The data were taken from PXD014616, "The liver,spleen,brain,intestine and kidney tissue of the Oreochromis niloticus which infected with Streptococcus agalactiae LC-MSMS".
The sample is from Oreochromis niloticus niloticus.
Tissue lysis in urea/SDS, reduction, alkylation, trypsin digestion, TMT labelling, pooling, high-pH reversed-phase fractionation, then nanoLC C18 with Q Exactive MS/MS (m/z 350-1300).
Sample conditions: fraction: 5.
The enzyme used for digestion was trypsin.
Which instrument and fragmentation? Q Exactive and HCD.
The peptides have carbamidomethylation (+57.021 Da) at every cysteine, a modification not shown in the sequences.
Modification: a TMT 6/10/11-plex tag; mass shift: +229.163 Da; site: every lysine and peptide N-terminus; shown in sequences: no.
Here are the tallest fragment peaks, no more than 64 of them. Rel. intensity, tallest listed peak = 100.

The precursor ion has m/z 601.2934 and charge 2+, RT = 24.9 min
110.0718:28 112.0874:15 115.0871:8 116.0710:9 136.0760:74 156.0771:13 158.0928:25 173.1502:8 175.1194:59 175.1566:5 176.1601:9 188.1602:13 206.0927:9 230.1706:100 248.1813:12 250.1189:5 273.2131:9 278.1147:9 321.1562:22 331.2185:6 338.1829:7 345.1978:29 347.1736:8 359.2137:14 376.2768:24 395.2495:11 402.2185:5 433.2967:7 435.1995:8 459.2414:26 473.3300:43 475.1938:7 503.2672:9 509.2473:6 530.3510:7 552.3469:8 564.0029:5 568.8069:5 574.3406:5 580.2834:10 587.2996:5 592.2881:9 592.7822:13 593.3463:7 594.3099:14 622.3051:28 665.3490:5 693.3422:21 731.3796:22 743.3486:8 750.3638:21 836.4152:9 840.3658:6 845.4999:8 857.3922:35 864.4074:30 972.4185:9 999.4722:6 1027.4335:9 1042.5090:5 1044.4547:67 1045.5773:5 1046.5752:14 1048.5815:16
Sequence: DNYAGNYR
Conf.: very strong, 99%
Close rivals: none
Chemical formula: C49[13C]4H77N14[15N]O17; Bonds covered: 7 of 7; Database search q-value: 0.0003; Species: Oreochromis niloticus; Observed mass: 1200.572 Da; Residues whose order the peaks leave open: none
Annotated peaks: 230.17 (intact tag), 136.08 (imm Y), 175.12 (y1), 857.39 (y7), 864.41 (b6), 345.20 (b1), 622.31 (b3), 459.24 (b2), 158.09 (y1-NH3), 321.16 (y2-NH3), 693.34 (b4), 750.36 (b5), 112.09 (imm R-NH3), 594.31 (a3), 592.78 (parent-NH3^2), 580.28 (y5), 592.29 (parent-H2O^2), 836.42 (a6), 278.11 (int(NY)), 743.35 (y6), 435.20 (y3-NH3), 338.18 (y2), 509.25 (y4), 840.37 (y7-NH3), 250.12 (int(NY-CO)), 665.35 (a4)